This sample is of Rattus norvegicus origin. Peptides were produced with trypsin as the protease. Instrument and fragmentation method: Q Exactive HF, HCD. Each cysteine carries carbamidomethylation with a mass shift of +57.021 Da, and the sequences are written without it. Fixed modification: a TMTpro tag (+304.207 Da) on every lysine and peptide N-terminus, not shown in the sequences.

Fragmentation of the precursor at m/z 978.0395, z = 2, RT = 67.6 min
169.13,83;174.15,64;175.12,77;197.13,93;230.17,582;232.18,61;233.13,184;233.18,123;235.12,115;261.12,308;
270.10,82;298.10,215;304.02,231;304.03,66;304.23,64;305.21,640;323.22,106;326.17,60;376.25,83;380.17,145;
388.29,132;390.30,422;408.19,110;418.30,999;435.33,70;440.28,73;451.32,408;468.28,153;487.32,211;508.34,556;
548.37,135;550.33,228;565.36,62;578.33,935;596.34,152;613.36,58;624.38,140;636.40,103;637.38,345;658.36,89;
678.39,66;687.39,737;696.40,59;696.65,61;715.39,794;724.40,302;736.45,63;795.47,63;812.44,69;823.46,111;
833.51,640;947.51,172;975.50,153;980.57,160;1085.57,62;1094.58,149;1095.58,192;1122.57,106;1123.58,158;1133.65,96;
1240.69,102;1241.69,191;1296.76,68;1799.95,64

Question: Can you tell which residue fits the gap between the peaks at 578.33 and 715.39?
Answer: The interval measures 137.06 and matches histidine (H), residue mass 137.06.

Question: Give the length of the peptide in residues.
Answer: It contains 11 residues.

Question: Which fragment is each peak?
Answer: [(169.13, "internal-PV-CO"), (197.13, "internal-PV"), (233.13, "internal-PY-CO"), (235.12, "internal-HP"), (261.12, "internal-PY"), (270.10, "internal-CH-CO"), (298.10, "internal-CH"), (305.21, "tag ion"), (326.17, "internal-PVE"), (390.30, "a1"), (408.19, "internal-PYF"), (418.30, "b1"), (451.32, "y1"), (508.34, "y2"), (550.33, "a2"), (578.33, "b2"), (637.38, "y3"), (687.39, "a3"), (715.39, "b3"), (736.45, "y4"), (812.44, "b4"), (833.51, "y5"), (947.51, "a5"), (975.50, "b5"), (980.57, "y6"), (1094.58, "a6"), (1095.58, "a6 isotope"), (1122.57, "b6"), (1240.69, "y8")]

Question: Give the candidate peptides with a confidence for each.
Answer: LCHPYFPVEGK
Confidence: secure, 99%

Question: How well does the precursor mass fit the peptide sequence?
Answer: Calc. m/z 978.0389, error +0.6 ppm.

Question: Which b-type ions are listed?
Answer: b1, b2, b3, b4, b5 and b6.

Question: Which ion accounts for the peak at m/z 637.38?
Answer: The signal at m/z 637.38 is annotated y3: the last 3 residues (EGK), charge 1+.

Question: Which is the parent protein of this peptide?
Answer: Bile acid-CoA:amino acid N-acyltransferase (Baat, Q63276), residues 107 to 117.